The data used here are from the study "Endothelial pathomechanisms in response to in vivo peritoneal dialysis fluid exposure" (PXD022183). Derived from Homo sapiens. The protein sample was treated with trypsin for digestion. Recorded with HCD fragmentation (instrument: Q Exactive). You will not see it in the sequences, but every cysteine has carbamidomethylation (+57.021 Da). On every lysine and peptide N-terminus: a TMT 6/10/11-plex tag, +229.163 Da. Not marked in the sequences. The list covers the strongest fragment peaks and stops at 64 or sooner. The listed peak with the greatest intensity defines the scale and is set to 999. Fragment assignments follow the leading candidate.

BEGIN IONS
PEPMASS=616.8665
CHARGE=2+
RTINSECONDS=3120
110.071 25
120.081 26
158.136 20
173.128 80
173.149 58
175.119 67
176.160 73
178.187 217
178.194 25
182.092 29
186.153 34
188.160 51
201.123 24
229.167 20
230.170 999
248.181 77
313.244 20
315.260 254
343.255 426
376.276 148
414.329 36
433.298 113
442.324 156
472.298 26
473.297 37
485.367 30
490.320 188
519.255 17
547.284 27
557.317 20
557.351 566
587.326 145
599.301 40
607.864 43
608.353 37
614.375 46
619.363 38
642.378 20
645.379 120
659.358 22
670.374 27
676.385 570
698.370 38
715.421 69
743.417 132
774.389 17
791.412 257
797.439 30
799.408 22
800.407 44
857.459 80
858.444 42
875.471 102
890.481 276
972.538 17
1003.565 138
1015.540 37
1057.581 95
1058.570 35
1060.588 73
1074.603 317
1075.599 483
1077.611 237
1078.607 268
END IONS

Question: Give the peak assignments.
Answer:
- y1, 376.276
- y2, 490.320
- y3, 619.363
- y4, 676.385
- y5, 791.412
- y6, 890.481
- b1, 343.255
- b2, 442.324
- b3, 557.351
- b4, 614.375
- b5, 743.417
- b6, 857.459
- y2-NH3, 473.297
- y4-NH3, 659.358
- y5-NH3, 774.389
- a1, 315.260
- a2, 414.329
- a5, 715.421
- parent-H2O^2, 607.864
- parent-NH3^2, 608.353
- cleaved tag, 230.170

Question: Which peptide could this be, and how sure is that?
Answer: LVDGENK (99%)

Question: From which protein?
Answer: Scavenger receptor cysteine-rich type 1 protein M130 (CD163, Q86VB7), residues 53 to 59.

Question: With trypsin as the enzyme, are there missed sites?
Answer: It has none.

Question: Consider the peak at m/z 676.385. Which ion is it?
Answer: Assignment for m/z 676.385: y4, i.e. the last 4 residues (GENK), charge 1+.

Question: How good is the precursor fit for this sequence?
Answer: The calculated m/z comes out at 616.8662, for an error of +0.5 ppm.